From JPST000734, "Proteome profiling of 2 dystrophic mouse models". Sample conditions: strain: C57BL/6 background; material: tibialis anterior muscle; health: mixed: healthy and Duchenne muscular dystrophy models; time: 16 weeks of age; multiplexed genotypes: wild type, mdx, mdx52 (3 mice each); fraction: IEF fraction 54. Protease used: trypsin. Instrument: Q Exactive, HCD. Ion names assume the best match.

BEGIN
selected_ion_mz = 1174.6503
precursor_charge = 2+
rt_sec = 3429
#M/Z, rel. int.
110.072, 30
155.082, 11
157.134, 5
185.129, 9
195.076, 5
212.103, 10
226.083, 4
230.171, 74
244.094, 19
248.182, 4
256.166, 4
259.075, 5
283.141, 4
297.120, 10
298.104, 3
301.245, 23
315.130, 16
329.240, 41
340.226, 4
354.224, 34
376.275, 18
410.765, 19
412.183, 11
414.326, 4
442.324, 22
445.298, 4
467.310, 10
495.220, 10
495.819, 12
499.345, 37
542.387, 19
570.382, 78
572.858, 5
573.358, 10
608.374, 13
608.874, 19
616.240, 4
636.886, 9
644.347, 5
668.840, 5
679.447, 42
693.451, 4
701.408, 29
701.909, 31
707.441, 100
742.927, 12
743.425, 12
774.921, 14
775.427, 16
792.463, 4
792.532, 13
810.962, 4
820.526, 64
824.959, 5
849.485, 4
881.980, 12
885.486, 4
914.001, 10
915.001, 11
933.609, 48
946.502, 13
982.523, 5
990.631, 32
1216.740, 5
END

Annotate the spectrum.
329.24 is b1 +(tmt)-V; 442.32 is b2 +L; 499.35 is b3 +G; 570.38 is b4 +A; 707.44 is b5 +H; 820.53 is b6 +I; 933.61 is b7 +L; 990.63 is b8 +G; 608.37 is b11^2+ +PGA; 636.89 is b12^2+ +G; 701.41 is b13^2+ +E; 774.92 is b14^2+ +M(ox); 185.13 is y2-H2O; 301.25 is a1; 414.33 is a2; 542.39 is a4; 679.45 is a5; 792.53 is a6; 155.08 is GP internal; 212.10 is GPG internal; 226.08 is NE-H2O internal; 244.09 is NE internal; 256.17 is AAL internal; 283.14 is GPGA internal; 297.12 is NEA-H2O internal; 315.13 is NEA internal; 412.18 is PGAGE internal; 110.07 is Imm-H; 230.17 is cleaved tag; 608.87 is b11^2+ iso1; 701.91 is b13^2+ iso1; 775.43 is b14^2+ iso1

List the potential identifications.
(tmt)-VLGAHILGPGAGEM(ox)VNEAALAL - 99%

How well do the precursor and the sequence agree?
Theoretical m/z = 1174.6459, thus error = +3.7 ppm.

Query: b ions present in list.
b1, b2, b3, b4, b5, b6, b7, b8, b11, b12, b13 and b14.

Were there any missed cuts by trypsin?
None present.

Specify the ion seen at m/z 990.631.
That's b8 at m/z 990.631, in other words the first 8 residues (VLGAHILG), charge 1+.